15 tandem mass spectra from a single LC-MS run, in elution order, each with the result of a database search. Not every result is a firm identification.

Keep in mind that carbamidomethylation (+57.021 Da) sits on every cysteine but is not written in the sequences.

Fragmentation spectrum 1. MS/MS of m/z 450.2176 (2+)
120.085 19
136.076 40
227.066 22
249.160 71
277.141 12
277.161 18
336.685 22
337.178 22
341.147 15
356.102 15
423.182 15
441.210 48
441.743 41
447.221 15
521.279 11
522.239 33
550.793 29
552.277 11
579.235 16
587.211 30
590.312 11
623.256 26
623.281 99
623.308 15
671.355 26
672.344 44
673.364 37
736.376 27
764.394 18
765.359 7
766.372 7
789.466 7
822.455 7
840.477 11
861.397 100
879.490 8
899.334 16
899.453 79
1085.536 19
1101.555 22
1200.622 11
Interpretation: YLTEMSR, 65%
Measured neutral mass: 898.421 Da
Fragment assignments:
623.281 y5
249.160 a2
441.210 precursor-H2O++
136.076 imm(Y)
522.239 y4
736.376 y6

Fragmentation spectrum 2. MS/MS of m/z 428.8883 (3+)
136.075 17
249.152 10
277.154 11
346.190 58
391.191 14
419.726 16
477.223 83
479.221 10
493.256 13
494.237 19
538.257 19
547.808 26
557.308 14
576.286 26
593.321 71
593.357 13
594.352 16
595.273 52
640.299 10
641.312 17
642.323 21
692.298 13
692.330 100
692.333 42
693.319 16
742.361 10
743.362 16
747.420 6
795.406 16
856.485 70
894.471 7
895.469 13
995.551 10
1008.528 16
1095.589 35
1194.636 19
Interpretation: KITSYPGFEDK, 75%
Measured neutral mass: 1283.643 Da
Fragment assignments:
692.330 y6
593.321 b5
595.273 y5
538.257 y4
136.075 imm(Y)
894.471 b8

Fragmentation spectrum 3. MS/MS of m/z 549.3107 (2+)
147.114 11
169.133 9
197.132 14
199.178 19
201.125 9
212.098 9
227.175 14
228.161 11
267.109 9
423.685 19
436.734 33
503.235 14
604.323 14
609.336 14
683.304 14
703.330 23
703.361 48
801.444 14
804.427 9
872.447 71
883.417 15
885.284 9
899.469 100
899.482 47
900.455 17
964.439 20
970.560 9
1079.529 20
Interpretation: VVPVVTCAPR, 70%
Measured neutral mass: 1096.607 Da
Fragment assignments:
703.361 y6
899.482 y8
503.235 y4

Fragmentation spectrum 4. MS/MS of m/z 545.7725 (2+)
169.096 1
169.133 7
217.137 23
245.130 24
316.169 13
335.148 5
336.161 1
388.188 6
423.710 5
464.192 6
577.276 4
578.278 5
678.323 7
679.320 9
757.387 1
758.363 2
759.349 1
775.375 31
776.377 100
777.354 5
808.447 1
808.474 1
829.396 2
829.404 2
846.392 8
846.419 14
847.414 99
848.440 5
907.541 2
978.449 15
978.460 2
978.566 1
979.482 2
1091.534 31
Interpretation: not identified
Measured neutral mass: 1089.530 Da

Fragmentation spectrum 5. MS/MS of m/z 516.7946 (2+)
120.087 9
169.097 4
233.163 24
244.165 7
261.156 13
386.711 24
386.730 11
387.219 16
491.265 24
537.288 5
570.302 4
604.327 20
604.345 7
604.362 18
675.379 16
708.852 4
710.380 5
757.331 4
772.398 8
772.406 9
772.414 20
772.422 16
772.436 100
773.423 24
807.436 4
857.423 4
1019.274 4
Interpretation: FIPAISQTR, 85%
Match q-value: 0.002
Measured neutral mass: 1031.575 Da
Fragment assignments:
772.436 y7
491.265 y4
233.163 a2
675.379 y6
261.156 b2
604.345 y5
169.097 internal PA

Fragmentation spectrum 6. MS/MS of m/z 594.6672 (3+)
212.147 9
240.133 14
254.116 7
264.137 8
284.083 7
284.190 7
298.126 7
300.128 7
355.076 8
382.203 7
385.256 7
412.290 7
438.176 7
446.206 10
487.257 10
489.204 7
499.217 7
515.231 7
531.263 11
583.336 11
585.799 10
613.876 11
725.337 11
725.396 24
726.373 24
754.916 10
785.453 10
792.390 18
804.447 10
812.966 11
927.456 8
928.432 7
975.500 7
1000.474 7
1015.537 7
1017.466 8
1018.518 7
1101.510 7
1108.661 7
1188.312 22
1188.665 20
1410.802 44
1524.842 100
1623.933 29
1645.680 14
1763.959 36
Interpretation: GTVNGQTELVLERPLR, 45%
Measured neutral mass: 1780.980 Da
Fragment assignments:
1524.842 y13
1410.802 y12
1623.933 y14
240.133 b3-H2O
804.447 b15++
385.256 y3
300.128 internal NGQ

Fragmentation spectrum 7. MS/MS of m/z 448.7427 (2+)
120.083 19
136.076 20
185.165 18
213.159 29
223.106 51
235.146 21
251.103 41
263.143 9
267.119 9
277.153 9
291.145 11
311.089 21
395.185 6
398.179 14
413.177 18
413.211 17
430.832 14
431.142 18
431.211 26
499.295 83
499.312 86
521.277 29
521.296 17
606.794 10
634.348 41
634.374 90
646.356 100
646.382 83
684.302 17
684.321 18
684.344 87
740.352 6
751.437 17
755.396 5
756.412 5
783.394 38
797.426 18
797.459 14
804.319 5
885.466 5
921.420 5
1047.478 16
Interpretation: no confident match
Measured neutral mass: 895.471 Da

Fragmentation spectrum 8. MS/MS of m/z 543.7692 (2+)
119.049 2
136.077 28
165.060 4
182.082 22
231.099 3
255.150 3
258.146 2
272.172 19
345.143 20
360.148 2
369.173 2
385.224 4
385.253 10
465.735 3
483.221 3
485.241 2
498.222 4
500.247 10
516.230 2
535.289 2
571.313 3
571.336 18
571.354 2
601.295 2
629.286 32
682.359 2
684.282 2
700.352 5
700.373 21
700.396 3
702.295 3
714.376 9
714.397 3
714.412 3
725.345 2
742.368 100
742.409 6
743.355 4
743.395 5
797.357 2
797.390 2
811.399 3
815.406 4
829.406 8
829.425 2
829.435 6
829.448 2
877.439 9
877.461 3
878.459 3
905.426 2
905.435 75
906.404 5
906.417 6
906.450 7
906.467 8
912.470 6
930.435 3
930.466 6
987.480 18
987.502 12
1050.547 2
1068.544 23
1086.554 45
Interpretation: no reliable match
Measured neutral mass: 1085.524 Da

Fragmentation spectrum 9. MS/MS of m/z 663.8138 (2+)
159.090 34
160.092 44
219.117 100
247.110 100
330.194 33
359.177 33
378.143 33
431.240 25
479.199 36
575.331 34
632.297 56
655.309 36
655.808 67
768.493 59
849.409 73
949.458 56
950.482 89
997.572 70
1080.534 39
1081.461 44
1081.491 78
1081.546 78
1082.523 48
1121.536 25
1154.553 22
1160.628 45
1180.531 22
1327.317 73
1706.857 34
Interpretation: not identified
Measured neutral mass: 1325.613 Da

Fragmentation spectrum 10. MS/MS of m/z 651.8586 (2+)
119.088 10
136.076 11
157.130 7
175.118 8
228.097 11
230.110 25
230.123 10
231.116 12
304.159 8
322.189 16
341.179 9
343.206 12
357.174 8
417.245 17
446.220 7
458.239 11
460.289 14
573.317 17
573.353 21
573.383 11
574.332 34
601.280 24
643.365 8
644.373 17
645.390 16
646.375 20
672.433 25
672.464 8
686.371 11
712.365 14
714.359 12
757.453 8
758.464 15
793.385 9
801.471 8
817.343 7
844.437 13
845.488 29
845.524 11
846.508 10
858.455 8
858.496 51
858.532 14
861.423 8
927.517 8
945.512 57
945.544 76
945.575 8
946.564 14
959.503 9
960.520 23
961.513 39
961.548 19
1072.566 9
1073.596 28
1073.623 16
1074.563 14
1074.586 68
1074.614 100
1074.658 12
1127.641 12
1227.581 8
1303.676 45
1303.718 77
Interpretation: unidentified
Measured neutral mass: 1301.703 Da

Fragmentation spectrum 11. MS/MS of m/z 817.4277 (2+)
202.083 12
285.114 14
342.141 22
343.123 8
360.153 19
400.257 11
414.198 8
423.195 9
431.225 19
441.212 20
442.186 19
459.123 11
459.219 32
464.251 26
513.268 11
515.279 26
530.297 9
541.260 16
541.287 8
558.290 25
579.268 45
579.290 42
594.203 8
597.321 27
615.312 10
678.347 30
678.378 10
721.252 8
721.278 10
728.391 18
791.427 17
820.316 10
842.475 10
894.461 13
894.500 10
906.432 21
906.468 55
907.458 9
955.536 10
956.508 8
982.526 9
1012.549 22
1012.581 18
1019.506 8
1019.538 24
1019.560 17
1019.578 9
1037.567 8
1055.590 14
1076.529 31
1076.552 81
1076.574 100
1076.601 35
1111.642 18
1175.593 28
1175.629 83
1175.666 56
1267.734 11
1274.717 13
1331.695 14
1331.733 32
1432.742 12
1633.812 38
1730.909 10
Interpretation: no reliable match
Measured neutral mass: 1632.841 Da

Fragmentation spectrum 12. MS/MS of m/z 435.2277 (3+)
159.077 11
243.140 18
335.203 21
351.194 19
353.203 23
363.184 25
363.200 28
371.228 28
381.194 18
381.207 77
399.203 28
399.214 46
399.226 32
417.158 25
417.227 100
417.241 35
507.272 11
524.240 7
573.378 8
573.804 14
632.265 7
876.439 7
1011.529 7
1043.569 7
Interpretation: unassigned
Measured neutral mass: 1302.661 Da

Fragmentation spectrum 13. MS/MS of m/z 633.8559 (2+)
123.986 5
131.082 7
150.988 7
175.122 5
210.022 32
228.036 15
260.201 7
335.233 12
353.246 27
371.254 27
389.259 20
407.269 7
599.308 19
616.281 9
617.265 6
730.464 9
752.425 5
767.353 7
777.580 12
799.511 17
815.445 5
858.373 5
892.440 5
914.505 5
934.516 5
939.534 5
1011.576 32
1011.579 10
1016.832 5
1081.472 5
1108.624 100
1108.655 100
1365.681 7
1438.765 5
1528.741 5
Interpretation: unidentified
Measured neutral mass: 1265.697 Da

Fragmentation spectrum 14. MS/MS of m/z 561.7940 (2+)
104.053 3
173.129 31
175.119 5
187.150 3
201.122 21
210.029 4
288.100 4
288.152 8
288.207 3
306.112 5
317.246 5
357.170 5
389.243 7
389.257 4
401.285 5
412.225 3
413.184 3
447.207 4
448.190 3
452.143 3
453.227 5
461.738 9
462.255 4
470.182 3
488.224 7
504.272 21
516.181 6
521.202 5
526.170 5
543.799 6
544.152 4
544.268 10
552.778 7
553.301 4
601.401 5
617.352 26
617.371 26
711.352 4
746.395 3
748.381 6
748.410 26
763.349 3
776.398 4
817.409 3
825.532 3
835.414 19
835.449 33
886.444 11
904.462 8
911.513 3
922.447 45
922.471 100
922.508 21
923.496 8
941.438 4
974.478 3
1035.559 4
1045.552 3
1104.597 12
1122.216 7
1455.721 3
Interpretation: unassigned
Measured neutral mass: 1121.573 Da

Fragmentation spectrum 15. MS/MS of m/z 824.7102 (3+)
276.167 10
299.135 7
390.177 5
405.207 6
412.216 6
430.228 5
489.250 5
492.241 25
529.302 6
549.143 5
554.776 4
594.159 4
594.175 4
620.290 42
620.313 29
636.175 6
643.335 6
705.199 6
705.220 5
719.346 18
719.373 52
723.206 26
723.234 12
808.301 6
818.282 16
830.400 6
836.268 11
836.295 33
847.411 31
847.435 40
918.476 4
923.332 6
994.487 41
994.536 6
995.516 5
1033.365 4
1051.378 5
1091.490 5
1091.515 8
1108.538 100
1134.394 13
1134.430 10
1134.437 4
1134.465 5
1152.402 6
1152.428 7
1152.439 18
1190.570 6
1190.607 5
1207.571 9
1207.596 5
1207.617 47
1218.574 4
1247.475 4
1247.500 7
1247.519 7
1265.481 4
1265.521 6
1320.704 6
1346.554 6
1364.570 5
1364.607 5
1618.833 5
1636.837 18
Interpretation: AGTLSLMCNSAEETERCSSQLK, 40%
Measured neutral mass: 2471.109 Da
Fragment assignments:
1108.538 y9
719.346 y12++
1091.515 y9-NH3
412.216 b5-H2O
1346.554 b13-H2O
430.228 b5
1364.570 b13
554.776 y9++

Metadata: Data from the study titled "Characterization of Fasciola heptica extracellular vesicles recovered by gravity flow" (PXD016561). Sample organism: Fasciola hepatica. The study characterises the protein cargo of extracellular vesicles released in vitro by adult Fasciola hepatica and isolated by a gravity flow dialysis method, comparing it with vesicles from differential centrifugation, and tests their immunomodulatory effects on murine dendritic cells. The deposited data are a shotgun proteomics identification of the gravity-flow vesicles. Extracellular vesicles from 5 h adult worm excretory-secretory culture, concentrated by gravity flow dialysis (1000 kDa) and 0.2 µm filtered; in-solution trypsin digestion, C18 stage tip, nanoLC-ESI-MS/MS on Orbitrap Fusion, Mascot/Scaffold search. Conditions of this sample: material: extracellular vesicles from excretory-secretory products; time: adult stage, 5 h culture; extract: gravity flow dialysis isolation. The protein sample was treated with trypsin for digestion.